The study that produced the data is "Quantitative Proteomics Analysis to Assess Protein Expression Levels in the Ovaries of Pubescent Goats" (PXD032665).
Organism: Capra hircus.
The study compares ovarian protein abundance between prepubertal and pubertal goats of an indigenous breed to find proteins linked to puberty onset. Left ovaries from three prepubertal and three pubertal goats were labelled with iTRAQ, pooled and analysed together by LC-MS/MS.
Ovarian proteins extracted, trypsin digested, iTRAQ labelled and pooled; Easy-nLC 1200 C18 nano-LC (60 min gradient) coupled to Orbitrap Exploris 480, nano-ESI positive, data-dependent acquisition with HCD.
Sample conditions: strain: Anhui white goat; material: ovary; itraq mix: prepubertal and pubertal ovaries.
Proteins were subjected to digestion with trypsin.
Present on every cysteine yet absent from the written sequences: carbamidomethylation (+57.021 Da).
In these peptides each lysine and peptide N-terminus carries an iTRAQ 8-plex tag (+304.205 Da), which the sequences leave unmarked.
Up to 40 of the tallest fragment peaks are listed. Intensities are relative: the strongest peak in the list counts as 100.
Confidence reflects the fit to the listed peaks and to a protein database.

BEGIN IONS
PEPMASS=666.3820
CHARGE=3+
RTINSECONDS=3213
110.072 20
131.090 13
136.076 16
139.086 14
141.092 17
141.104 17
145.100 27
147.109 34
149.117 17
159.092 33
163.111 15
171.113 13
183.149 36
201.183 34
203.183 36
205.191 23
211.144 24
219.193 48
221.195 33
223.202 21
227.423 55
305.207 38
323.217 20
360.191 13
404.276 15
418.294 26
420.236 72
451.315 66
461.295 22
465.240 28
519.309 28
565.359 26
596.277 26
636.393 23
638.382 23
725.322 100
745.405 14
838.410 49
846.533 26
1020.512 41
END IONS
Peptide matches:
* CMELISLPLANK (confidence 0.99)
Theoretical neutral mass: 1996.1311 Da | Mass error: -3.4 ppm | Bonds covered: 8 of 11 | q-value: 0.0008 | Measured neutral mass: 1996.124 Da
Fragment ions: y1 at 451.315, b1 at 465.240, y2 at 565.359, b2 at 596.277, y3 at 636.393, b3 at 725.322, b4 at 838.410, y5 at 846.533, b6-H2O at 1020.512